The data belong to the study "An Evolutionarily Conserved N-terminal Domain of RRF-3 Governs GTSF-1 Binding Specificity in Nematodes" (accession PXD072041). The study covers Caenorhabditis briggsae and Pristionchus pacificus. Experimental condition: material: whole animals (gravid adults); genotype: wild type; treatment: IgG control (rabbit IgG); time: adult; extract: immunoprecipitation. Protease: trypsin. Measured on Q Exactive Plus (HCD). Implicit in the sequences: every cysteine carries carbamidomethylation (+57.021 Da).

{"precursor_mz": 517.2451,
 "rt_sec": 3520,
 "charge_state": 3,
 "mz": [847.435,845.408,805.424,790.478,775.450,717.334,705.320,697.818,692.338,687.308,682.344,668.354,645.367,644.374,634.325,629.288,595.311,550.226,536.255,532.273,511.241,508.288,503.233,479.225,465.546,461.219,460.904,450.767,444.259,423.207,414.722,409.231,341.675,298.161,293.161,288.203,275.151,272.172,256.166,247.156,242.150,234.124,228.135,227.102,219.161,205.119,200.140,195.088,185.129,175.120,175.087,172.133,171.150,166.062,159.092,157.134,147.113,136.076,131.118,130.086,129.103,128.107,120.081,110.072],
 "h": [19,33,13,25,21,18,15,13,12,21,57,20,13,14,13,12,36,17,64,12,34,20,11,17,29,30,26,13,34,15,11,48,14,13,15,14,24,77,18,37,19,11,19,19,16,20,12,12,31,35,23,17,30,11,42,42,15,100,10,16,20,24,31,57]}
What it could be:
1. [Acetyl]-LHADPEYSWHPR (0.85)
PTMs: acetylation on the N-terminus
Molecular formula: C71H96N20O20
Error: +1.6 ppm
Source protein: Lam-2 (WBGene00276112, A0A2A6CR85)
Position in protein: 637-648
Species: Pristionchus pacificus
Order not fixed by the main ion series: A3-D4, P5-E6
Matched peaks: [(110.072, "immonium H"), (128.107, "a1"), (136.076, "immonium Y"), (159.092, "immonium W"), (175.120, "y1"), (205.119, "y3^2"), (227.102, "PE internal"), (272.172, "y2"), (275.151, "b2-H2O"), (293.161, "b2"), (298.161, "y4^2"), (341.675, "y5^2"), (409.231, "y3"), (423.207, "y6^2"), (461.219, "b4-H2O"), (465.546, "y11^3"), (479.225, "b4"), (511.241, "precursor-H2O^3"), (536.255, "y8^2"), (595.311, "y4"), (629.288, "y10^2"), (682.344, "y5"), (687.308, "b6-H2O"), (697.818, "y11^2"), (705.320, "b6"), (845.408, "y6")]